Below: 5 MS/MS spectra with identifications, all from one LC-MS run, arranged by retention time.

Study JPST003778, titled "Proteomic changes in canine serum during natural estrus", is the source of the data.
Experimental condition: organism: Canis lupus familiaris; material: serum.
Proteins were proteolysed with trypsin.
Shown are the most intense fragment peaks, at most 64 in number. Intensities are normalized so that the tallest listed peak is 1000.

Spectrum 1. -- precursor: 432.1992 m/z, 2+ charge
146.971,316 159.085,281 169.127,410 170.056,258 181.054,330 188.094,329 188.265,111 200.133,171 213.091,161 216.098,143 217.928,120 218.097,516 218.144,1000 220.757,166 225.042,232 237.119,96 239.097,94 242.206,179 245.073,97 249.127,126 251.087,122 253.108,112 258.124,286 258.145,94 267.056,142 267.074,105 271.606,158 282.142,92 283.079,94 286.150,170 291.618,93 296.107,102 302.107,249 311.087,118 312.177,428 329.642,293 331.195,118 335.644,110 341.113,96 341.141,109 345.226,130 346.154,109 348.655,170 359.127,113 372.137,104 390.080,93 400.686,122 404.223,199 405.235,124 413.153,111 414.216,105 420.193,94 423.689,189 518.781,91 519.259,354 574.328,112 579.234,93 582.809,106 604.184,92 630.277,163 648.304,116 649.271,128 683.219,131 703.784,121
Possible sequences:
- NTEDWAK | good
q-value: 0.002
Explained peaks:
146.971,316(?) 159.085,281(?) 169.127,410(?) 170.056,258(?) 181.054,330(?) 188.094,329(?) 188.265,111(?) 200.133,171(?) 213.091,161(?) 216.098,143(b2) 217.928,120(?) 218.097,516(?) 218.144,1000(?) 220.757,166(?) 225.042,232(?) 237.119,96(?) 239.097,94(?) 242.206,179(?) 245.073,97(?) 249.127,126(?) 251.087,122(?) 253.108,112(?) 258.124,286(?) 258.145,94(?) 267.056,142(?) 267.074,105(?) 271.606,158(?) 282.142,92(?) 283.079,94(?) 286.150,170(?) 291.618,93(?) 296.107,102(?) 302.107,249(?) 311.087,118(?) 312.177,428(?) 329.642,293(?) 331.195,118(?) 335.644,110(?) 341.113,96(?) 341.141,109(?) 345.226,130(?) 346.154,109(?) 348.655,170(?) 359.127,113(?) 372.137,104(?) 390.080,93(?) 400.686,122(?) 404.223,199(y3) 405.235,124(?) 413.153,111(?) 414.216,105(?) 420.193,94(?) 423.689,189(precursor-NH3 2+) 518.781,91(?) 519.259,354(y4) 574.328,112(?) 579.234,93(?) 582.809,106(?) 604.184,92(?) 630.277,163(y5-H2O) 648.304,116(y5) 649.271,128(?) 683.219,131(?) 703.784,121(?)

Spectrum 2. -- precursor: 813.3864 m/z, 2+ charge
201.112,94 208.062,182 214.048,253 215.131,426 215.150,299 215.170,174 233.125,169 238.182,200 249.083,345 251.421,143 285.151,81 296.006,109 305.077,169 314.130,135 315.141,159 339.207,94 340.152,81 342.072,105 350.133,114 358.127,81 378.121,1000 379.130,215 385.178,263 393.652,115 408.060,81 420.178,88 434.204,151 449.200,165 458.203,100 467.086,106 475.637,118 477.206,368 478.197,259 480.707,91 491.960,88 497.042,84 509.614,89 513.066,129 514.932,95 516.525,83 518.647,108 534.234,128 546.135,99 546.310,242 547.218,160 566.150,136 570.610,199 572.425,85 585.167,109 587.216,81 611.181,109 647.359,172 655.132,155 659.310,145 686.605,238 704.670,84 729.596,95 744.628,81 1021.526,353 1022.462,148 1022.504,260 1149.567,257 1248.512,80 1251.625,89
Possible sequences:
- TM(+15.99)EVQPYNTIGNSR | good
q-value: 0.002
Explained peaks:
201.112,94(?) 208.062,182(?) 214.048,253(?) 215.131,426(?) 215.150,299(?) 215.170,174(?) 233.125,169(?) 238.182,200(?) 249.083,345(?) 251.421,143(?) 285.151,81(?) 296.006,109(?) 305.077,169(?) 314.130,135(?) 315.141,159(?) 339.207,94(?) 340.152,81(?) 342.072,105(?) 350.133,114(?) 358.127,81(?) 378.121,1000(?) 379.130,215(?) 385.178,263(?) 393.652,115(?) 408.060,81(?) 420.178,88(?) 434.204,151(?) 449.200,165(?) 458.203,100(?) 467.086,106(?) 475.637,118(?) 477.206,368(b4) 478.197,259(?) 480.707,91(?) 491.960,88(?) 497.042,84(?) 509.614,89(?) 513.066,129(?) 514.932,95(?) 516.525,83(?) 518.647,108(?) 534.234,128(?) 546.135,99(?) 546.310,242(y5) 547.218,160(?) 566.150,136(?) 570.610,199(?) 572.425,85(?) 585.167,109(?) 587.216,81(?) 611.181,109(?) 647.359,172(y6) 655.132,155(?) 659.310,145(?) 686.605,238(?) 704.670,84(?) 729.596,95(?) 744.628,81(?) 1021.526,353(y9) 1022.462,148(?) 1022.504,260(?) 1149.567,257(?) 1248.512,80(?) 1251.625,89(?)

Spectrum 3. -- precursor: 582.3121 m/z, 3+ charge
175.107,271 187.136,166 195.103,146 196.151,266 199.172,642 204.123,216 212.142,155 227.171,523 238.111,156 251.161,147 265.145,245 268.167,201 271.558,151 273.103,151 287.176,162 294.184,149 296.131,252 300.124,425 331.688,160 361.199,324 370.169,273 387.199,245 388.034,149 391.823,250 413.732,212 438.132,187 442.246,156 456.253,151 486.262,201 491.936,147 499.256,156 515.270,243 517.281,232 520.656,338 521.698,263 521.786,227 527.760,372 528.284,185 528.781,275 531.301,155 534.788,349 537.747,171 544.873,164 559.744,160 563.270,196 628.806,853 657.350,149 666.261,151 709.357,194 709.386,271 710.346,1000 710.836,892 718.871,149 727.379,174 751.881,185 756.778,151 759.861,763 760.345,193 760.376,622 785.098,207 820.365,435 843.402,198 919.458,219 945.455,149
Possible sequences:
- LLVYSDGNRPSGVPDR | firm
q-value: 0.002
Explained peaks:
175.107,271(?) 187.136,166(?) 195.103,146(?) 196.151,266(?) 199.172,642(?) 204.123,216(?) 212.142,155(?) 227.171,523(b2) 238.111,156(?) 251.161,147(?) 265.145,245(?) 268.167,201(?) 271.558,151(?) 273.103,151(?) 287.176,162(?) 294.184,149(?) 296.131,252(?) 300.124,425(?) 331.688,160(?) 361.199,324(?) 370.169,273(y3-NH3) 387.199,245(y3) 388.034,149(?) 391.823,250(?) 413.732,212(?) 438.132,187(?) 442.246,156(y8 2+) 456.253,151(?) 486.262,201(y4) 491.936,147(?) 499.256,156(y9 2+) 515.270,243(?) 517.281,232(?) 520.656,338(?) 521.698,263(?) 521.786,227(?) 527.760,372(?) 528.284,185(?) 528.781,275(?) 531.301,155(?) 534.788,349(?) 537.747,171(?) 544.873,164(?) 559.744,160(?) 563.270,196(?) 628.806,853(y12 2+) 657.350,149(?) 666.261,151(?) 709.357,194(y7-H2O) 709.386,271(?) 710.346,1000(y13 2+) 710.836,892(?) 718.871,149(?) 727.379,174(y7) 751.881,185(?) 756.778,151(?) 759.861,763(y14 2+) 760.345,193(?) 760.376,622(?) 785.098,207(?) 820.365,435(?) 843.402,198(?) 919.458,219(?) 945.455,149(?)

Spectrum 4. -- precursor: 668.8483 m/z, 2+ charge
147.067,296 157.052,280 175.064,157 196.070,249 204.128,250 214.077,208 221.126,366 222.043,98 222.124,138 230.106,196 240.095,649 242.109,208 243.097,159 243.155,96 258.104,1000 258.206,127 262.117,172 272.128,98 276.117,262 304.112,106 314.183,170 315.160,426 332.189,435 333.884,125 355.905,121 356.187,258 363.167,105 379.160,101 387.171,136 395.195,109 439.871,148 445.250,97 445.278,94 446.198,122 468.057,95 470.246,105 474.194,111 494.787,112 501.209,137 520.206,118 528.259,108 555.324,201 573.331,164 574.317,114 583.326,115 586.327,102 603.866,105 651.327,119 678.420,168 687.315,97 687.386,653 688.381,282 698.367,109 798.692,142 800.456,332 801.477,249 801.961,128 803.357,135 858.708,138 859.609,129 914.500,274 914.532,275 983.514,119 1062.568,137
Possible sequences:
- SSTFNLNQLQGK | firm
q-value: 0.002
Explained peaks:
147.067,296(?) 157.052,280(?) 175.064,157(?) 196.070,249(?) 204.128,250(?) 214.077,208(?) 221.126,366(?) 222.043,98(?) 222.124,138(?) 230.106,196(?) 240.095,649(?) 242.109,208(?) 243.097,159(?) 243.155,96(?) 258.104,1000(b3-H2O) 258.206,127(?) 262.117,172(?) 272.128,98(?) 276.117,262(b3) 304.112,106(?) 314.183,170(y3-H2O) 315.160,426(?) 332.189,435(y3) 333.884,125(?) 355.905,121(?) 356.187,258(?) 363.167,105(?) 379.160,101(?) 387.171,136(?) 395.195,109(?) 439.871,148(?) 445.250,97(?) 445.278,94(y4) 446.198,122(?) 468.057,95(?) 470.246,105(?) 474.194,111(?) 494.787,112(?) 501.209,137(?) 520.206,118(b5-NH3) 528.259,108(?) 555.324,201(?) 573.331,164(y5) 574.317,114(?) 583.326,115(?) 586.327,102(?) 603.866,105(?) 651.327,119(?) 678.420,168(?) 687.315,97(?) 687.386,653(?) 688.381,282(?) 698.367,109(?) 798.692,142(?) 800.456,332(y7) 801.477,249(?) 801.961,128(?) 803.357,135(?) 858.708,138(?) 859.609,129(?) 914.500,274(y8) 914.532,275(?) 983.514,119(?) 1062.568,137(?)

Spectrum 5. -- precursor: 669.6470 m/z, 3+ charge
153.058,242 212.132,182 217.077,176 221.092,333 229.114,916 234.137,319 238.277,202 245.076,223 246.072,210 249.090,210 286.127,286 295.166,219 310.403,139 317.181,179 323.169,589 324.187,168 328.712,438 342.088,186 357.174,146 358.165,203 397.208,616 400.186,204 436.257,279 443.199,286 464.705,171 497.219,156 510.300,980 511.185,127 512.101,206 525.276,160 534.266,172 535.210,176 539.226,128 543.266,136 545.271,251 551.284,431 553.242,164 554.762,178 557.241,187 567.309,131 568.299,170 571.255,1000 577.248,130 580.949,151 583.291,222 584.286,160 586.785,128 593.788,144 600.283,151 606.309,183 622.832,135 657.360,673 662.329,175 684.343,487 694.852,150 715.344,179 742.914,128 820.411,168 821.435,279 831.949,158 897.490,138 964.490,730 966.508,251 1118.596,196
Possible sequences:
- M(+15.99)TPPQLDEDGSYFLYSK | firm
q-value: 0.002
Explained peaks:
153.058,242(?) 212.132,182(?) 217.077,176(?) 221.092,333(a2) 229.114,916(?) 234.137,319(?) 238.277,202(?) 245.076,223(?) 246.072,210(?) 249.090,210(b2) 286.127,286(?) 295.166,219(?) 310.403,139(?) 317.181,179(?) 323.169,589(internal-PPQ) 324.187,168(?) 328.712,438(?) 342.088,186(?) 357.174,146(internal-QLD) 358.165,203(?) 397.208,616(y3) 400.186,204(?) 436.257,279(internal-PPQL) 443.199,286(b4) 464.705,171(?) 497.219,156(?) 510.300,980(y4) 511.185,127(?) 512.101,206(?) 525.276,160(?) 534.266,172(?) 535.210,176(?) 539.226,128(?) 543.266,136(?) 545.271,251(?) 551.284,431(internal-PPQLD) 553.242,164(b5-H2O) 554.762,178(?) 557.241,187(?) 567.309,131(?) 568.299,170(?) 571.255,1000(b5) 577.248,130(?) 580.949,151(?) 583.291,222(?) 584.286,160(?) 586.785,128(?) 593.788,144(?) 600.283,151(?) 606.309,183(?) 622.832,135(?) 657.360,673(y5) 662.329,175(?) 684.343,487(b6) 694.852,150(?) 715.344,179(?) 742.914,128(?) 820.411,168(y6) 821.435,279(?) 831.949,158(?) 897.490,138(?) 964.490,730(y8) 966.508,251(?) 1118.596,196(?)